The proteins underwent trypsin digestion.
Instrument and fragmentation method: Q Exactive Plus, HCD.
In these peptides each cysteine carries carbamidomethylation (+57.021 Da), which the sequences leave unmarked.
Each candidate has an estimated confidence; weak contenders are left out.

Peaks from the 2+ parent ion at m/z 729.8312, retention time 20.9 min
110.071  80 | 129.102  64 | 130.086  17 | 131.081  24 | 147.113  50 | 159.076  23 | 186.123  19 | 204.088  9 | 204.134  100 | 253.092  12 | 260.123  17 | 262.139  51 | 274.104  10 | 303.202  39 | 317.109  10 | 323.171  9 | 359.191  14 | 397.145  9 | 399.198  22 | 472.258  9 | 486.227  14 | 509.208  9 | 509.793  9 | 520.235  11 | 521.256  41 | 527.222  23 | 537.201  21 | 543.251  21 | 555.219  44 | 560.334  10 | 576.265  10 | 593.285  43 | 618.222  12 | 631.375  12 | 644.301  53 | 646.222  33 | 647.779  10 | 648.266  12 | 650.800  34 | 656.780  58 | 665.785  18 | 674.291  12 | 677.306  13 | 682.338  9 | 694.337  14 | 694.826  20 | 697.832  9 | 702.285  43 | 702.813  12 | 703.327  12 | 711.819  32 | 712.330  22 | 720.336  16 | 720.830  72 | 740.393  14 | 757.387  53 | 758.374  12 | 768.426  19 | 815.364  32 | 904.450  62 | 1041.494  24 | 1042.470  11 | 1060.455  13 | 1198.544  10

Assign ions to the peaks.
y1 (147.113); y2 (262.139); y3 (399.198); y4 (486.227); y5 (543.251); y6 (644.301); y7 (757.387); y8 (904.450); y9 (1041.494); y9 2+ (521.256); y11 2+ (593.285); y12 2+ (650.800); b2 (159.076); b3 (274.104); b6 (555.219); b7 (702.285); b8 (815.364); b11 (1060.455); b13 2+ (656.780); y1-H2O (129.102); y1-NH3 (130.086); y13-H2O 2+ (677.306); b6-H2O (537.201); b11-H2O (1042.470); b13-H2O 2+ (647.779); a2 (131.081); a6 (527.222); a7 (674.291); parent-H2O 2+ (720.830); int(HD) (253.092); int(ITGS) (359.191); int(DGSH) (397.145); Imm-H (110.071)

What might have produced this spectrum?
SADGSHFITGSHDK, probability 99%

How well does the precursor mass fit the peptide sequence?
The calculated m/z is 729.8340, so the error is -3.9 ppm.

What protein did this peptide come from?
Eukaryotic translation initiation factor 3 subunit I (AXG93_4022s1010, A0A176VZ51), residues 200 to 213.

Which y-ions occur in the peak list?
y1, y2, y3, y4, y5, y6, y7, y8, y9, y11 and y12.

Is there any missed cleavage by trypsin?
No.